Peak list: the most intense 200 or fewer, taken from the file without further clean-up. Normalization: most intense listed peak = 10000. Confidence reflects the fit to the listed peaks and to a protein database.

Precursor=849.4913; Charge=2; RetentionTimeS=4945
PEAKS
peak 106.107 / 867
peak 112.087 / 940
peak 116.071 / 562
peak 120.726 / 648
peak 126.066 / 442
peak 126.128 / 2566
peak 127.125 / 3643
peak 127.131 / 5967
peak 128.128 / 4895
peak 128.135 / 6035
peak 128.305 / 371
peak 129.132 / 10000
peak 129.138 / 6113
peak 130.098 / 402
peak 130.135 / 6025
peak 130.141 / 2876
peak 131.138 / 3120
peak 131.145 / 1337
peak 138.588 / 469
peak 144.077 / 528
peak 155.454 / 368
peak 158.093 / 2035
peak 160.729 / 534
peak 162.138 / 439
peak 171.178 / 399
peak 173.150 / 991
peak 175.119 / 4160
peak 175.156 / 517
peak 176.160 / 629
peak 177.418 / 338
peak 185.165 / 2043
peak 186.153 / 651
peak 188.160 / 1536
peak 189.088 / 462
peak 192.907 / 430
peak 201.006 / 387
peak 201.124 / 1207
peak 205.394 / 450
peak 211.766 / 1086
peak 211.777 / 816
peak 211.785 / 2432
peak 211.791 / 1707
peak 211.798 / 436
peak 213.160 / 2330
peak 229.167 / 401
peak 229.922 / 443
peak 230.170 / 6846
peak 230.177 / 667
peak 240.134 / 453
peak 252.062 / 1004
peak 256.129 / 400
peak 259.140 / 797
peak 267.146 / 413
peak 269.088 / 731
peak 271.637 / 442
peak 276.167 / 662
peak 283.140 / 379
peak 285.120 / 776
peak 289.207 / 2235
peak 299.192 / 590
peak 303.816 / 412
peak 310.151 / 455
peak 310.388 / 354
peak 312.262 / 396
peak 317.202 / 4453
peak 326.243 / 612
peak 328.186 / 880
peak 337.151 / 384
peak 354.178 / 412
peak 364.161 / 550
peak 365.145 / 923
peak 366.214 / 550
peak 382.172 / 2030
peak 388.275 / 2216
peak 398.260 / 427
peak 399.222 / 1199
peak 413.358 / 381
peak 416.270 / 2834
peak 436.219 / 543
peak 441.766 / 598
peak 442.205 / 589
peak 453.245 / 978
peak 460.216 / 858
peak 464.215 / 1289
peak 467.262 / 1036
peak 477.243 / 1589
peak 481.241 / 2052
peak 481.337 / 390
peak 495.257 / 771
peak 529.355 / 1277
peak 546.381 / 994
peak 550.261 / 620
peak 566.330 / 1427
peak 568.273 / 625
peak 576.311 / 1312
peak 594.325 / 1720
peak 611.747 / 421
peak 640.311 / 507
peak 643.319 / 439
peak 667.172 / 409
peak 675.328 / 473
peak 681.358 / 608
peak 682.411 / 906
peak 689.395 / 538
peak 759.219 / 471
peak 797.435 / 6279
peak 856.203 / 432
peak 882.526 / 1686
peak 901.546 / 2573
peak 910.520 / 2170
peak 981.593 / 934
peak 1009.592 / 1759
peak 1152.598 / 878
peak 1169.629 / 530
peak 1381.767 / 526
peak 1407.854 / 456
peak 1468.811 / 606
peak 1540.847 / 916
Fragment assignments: y1 +R (175.119); y2 +T (276.167); y5 +GGS (477.243); y6 +V (576.311); y7 +L (689.395); y9 +IV (901.546); y11 +H[+15.9949]D (1169.629); b1 +[+229.1629]-S (317.202); b2 +V (416.270); b3 +I (529.355); b4 +H[+15.9949] (682.411); b5 +D (797.435); b6 +I (910.520); b7 +V (1009.592); y1-17 (158.093); y2-17 (259.140); y5-17 (460.216); y11-17 (1152.598); b2-18 (398.260); a1 (289.207); a2 (388.275); a6 (882.526); a7 (981.593); internal IVL (326.243); internal DIV (328.186); internal VIH[+15.9949] (366.214); internal IH[+15.9949]D (382.172); internal VIH[+15.9949]D (481.241); internal IH[+15.9949]DI (495.257); immonium R-17 (112.087); intact tag (230.170); tag reporter (126.128); tag reporter (127.125); tag reporter (127.131); tag reporter (128.128); tag reporter (128.135); tag reporter (129.132); tag reporter (129.138); tag reporter (130.135); tag reporter (130.141); tag reporter (131.138); tag reporter (131.145)
Shortlist:
#1 [+229.1629]-SVIH[+15.9949]DIVLVGGSTR	0.90
Mods: a TMT 6/10/11-plex tag on the N-terminus and oxidation on H4 | Elemental formula: C71[13C]4H129N20[15N]O23 | Calculated mass: 1696.9675 Da | Precursor mass error: +0.3 ppm | Explained intensity: 67% | Bond coverage: 11 of 13 | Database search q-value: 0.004 | Organism: Drosophila melanogaster | Neutral mass: 1696.968 Da

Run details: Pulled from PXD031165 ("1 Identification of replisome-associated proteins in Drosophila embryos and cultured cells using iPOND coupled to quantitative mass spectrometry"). The biological source of the sample is Drosophila melanogaster. Proteolysis: trypsin. Ions fragmented via HCD.